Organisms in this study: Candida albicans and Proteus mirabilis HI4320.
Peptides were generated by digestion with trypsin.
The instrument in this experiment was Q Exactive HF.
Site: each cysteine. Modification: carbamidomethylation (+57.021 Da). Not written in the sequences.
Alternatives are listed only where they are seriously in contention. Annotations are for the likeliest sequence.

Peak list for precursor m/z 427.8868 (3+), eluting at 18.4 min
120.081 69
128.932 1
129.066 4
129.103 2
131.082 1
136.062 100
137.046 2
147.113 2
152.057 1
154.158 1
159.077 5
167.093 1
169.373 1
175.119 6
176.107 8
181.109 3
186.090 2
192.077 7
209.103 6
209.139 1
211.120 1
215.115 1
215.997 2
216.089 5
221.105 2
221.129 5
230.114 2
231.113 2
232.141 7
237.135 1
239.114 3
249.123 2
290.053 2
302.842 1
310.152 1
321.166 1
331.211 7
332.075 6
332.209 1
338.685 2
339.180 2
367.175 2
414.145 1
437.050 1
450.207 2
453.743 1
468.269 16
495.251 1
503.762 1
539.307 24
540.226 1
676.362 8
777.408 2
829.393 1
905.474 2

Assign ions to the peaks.
imm(F) (120.081), y5 (539.307), y4 (468.269), y6 (676.362), y2 (232.141), y3 (331.211), int HA (209.103), y1 (175.119), int TG (159.077), int FT-CO (221.129), b2 (129.066), int TH (239.114), int HA-CO (181.109), int FT (249.123), y9 (905.474), int FT-H2O (231.113), int TGA (230.114), y7 (777.408), y6 2+ (338.685), int GATH (367.175), int TH-H2O (221.105), int HV-CO (209.139), int HV (237.135), int ATH (310.152), int TG-CO (131.082), int TH-CO (211.120), y2-NH3 (215.115), y10 2+ (503.762), y10-NH3 2+ (495.251)

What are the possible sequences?
GAFTGATHAHVGR
Probability: 99%

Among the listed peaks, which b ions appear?
b2.

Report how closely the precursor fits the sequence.
The calculated value is m/z 427.8864, and the resulting error is +0.9 ppm.

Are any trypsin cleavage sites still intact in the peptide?
No, none.